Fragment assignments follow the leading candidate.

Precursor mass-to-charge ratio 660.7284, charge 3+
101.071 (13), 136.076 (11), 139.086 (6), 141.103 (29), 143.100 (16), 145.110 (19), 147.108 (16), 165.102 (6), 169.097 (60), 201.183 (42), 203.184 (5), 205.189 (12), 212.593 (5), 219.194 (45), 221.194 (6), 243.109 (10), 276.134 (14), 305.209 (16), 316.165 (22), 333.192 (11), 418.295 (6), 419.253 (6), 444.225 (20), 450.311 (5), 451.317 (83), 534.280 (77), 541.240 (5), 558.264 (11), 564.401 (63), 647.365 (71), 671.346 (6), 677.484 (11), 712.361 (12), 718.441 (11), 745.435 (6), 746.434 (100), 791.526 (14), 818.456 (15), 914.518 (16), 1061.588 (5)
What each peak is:
y1: 451.32
y2: 564.40
y3: 677.48
y4: 791.53
b1: 419.25
b2: 534.28
b3: 647.37
b4: 746.43
b6: 914.52
b7: 1061.59
a4: 718.44
internal PA-CO: 141.10
internal PA: 169.10
internal QN: 243.11
internal FQ: 276.13
internal PAF: 316.17
internal PAFQ: 444.23
internal PAFQN: 558.26
internal PAFQNL: 671.35
immonium Q: 101.07
tag ion: 305.21
Match: (itraq8)-NDLVPAFQNLLK(itraq8), 99%
Modifications: an iTRAQ 8-plex tag on the N-terminus and an iTRAQ 8-plex tag on K12
Elemental formula: C77[13C]14H150N22[15N]2O24
Theoretical neutral mass: 1979.1665 Da
Matched intensity: 73%
Cleavages seen: 10 of 11
Precursor neutral mass: 1979.163 Da
Order taken from the database: P5-A6

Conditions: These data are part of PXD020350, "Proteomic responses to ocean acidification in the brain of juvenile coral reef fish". The material is from Acanthochromis polyacanthus. Sample conditions: material: whole brain; time: juvenile, 5 weeks old; extract: protein, tryptic peptides, SCX fractionated; mixed channels: control and elevated CO2 (short-term, long-term, inter-generational) for sensitive and tolerant parental phenotypes. enzyme=trypsin. Mass spectrometer used: Q Exactive HF.